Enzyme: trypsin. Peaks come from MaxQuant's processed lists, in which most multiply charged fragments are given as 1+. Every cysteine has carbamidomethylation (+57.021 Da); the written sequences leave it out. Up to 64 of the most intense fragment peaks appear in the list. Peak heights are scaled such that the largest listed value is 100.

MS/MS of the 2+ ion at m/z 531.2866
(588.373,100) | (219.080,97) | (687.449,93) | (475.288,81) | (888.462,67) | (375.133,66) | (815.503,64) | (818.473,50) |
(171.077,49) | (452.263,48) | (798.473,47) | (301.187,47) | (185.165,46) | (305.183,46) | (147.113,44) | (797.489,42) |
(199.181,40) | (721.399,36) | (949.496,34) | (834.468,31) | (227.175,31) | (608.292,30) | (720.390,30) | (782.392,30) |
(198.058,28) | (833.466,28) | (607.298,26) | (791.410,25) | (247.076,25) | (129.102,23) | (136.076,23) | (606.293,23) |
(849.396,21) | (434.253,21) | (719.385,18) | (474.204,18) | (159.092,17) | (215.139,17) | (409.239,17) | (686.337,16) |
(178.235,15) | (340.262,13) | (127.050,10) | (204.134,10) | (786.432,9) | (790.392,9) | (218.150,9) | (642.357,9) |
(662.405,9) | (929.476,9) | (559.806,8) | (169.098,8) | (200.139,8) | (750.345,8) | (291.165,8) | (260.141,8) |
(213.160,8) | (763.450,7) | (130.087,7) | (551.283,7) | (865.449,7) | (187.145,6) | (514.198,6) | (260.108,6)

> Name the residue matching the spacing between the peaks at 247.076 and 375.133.
Observed 128.057, residue mass 128.059, matched to glutamine (Q).

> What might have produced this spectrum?
DMQVLGISAK (0.99)

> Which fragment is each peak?
y1 at 147.113, y2 at 218.150, y3 at 305.183, y5 at 475.288, y6 at 588.373, y7 at 687.449, y8 at 815.503, b2 at 247.076, b3 at 375.133, b4 at 474.204, y1-H2O at 129.102, y1-NH3 at 130.087, y2-H2O at 200.139, y8-H2O at 797.489, y8-NH3 at 798.473, a2 at 219.080, internal-VL-CO at 185.165, internal-VL at 213.160, internal-MQ at 260.108

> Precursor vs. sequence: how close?
Referenced to the computed m/z of 531.2866, the error is 0.0 ppm.

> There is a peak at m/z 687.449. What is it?
The peak at m/z 687.449 belongs to y7, i.e. the last 7 residues (VLGISAK), charge 1+.

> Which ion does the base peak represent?
The peak at m/z 588.373 is y6: the last 6 residues (LGISAK), charge 1+.

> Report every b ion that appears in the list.
b2, b3 and b4.